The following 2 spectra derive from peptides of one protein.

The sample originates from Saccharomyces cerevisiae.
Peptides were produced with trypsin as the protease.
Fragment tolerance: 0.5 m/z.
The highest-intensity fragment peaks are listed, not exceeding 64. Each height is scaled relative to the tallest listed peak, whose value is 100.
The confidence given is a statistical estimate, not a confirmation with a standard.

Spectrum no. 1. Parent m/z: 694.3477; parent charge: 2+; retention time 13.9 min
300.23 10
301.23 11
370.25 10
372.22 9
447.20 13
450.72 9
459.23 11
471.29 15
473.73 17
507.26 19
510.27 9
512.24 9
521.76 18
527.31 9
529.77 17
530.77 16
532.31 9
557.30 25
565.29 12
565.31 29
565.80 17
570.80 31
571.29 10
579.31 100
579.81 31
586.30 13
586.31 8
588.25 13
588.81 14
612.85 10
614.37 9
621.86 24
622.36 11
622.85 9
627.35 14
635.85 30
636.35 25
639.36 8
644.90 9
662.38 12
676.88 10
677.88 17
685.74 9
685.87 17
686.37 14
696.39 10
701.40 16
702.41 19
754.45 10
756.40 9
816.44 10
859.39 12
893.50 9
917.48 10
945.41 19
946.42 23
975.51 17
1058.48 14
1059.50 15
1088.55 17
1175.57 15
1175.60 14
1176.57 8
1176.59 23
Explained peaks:
* 614.37 = y5+
* 701.40 = y6+ +S
* 816.44 = y7+ +D
* 917.48 = y8+ +T
* 1088.55 = y10+ +NG
* 1175.57 = y11+ +S
* 300.23 = b3+ +LVS
* 471.29 = b5+ +NG
* 1058.48 = b10+
* 756.40 = b8-H2O+
* 893.50 = b9-H2O+
* 459.23 = y4-H2O+ or y8++
* 579.31 = b11++ or y11-H2O++
Peptide: LVSNGTDSHM(ox)VLV, 99%

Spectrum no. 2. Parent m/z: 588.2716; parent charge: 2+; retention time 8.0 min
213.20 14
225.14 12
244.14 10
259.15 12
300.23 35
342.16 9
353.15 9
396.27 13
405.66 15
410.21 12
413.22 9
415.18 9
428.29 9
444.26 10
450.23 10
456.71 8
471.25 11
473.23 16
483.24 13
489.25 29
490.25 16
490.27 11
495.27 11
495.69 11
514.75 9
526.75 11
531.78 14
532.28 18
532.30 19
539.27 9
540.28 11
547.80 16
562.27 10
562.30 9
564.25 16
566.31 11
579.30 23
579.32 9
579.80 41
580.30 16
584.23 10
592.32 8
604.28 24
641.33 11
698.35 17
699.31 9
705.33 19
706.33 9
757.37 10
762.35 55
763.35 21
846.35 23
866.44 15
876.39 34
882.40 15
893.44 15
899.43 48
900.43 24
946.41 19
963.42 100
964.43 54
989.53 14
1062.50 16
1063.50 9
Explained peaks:
* 489.25 = y4+
* 604.28 = y5+ +D
* 705.33 = y6+ +T
* 353.15 = y6++
* 762.35 = y7+ +G
* 876.39 = y8+ +N
* 963.42 = y9+ +S
* 1062.50 = y10+ +V
* 531.78 = y10++
* 213.20 = b2+ +LV
* 300.23 = b3+ +S
* 471.25 = b5+ +NG
* 946.41 = y9-NH3+
* 396.27 = b4-H2O+
* 757.37 = b8-NH3+
* 893.44 = b9-H2O+
* 579.30 = prec-H2O++
* 706.33 = y6+ M+1
* 763.35 = y7+ M+1
* 964.43 = y9+ M+1
* 1063.50 = y10+ M+1
Peptide: LVSNGTDSHM(ox)V, 99%

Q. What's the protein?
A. Serine hydroxymethyltransferase, cytosolic (SHM2, P37291).

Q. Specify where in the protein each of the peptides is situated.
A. LVSNGTDSHMV (340-350), LVSNGTDSHMVLV (340-352).

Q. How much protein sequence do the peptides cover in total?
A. 13 of 469 residues; coverage 3%.